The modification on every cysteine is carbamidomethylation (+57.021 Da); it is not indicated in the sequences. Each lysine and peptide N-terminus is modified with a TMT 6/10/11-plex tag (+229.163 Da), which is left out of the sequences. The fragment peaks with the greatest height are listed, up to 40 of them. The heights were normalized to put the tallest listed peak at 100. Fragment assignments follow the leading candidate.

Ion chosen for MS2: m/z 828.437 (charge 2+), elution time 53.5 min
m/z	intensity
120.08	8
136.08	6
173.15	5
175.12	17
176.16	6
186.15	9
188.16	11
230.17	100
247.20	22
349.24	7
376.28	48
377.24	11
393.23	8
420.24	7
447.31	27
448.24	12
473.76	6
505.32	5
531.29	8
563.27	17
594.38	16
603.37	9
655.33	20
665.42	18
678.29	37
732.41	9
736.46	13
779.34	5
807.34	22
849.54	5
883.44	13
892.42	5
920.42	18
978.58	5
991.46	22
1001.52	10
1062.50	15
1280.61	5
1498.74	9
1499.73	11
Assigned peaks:
376.28	y(1) +K
447.31	y(2) +A
594.38	y(3) +F
665.42	y(4) +A
736.46	y(5) +A
849.54	y(6) +L
978.58	y(7) +E
448.24	b(1) +W[Dioxidation]
563.27	b(2) +D
678.29	b(3) +D
807.34	b(4) +E
920.42	b(5) +L
991.46	b(6) +A
1062.50	b(7) +A
1280.61	b(9) +FA
420.24	a(1)
779.34	a(4)
892.42	a(5)
120.08	imm F
230.17	whole tag
Call: W[Dioxidation]DDELAAFAK
Est. probability: 0.90
Close rivals: none found
Elemental formula: C70[13C]8H116N14[15N]2O23 | Theoretical neutral mass: 1654.8608 Da | Intensity explained: 67% | Cleavages seen: 9 of 9 | Protein: Peptidase inhibitor 16 (Pi16, Q9ET66) | Residues: 61-70 | Taxon: Mus musculus | Neutral mass: 1654.859 Da | Residues whose order the peaks leave open: none

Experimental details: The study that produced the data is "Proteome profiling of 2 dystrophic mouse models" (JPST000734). The sample derives from Mus musculus. Experimental condition: strain: C57BL/6 background; material: tibialis anterior muscle; health: mixed: healthy and Duchenne muscular dystrophy models; multiplexed genotypes: wild type, mdx, mdx52 (3 mice each); fraction: IEF fraction 17. The protein sample was treated with trypsin for digestion. Spectra were recorded on Q Exactive using HCD fragmentation.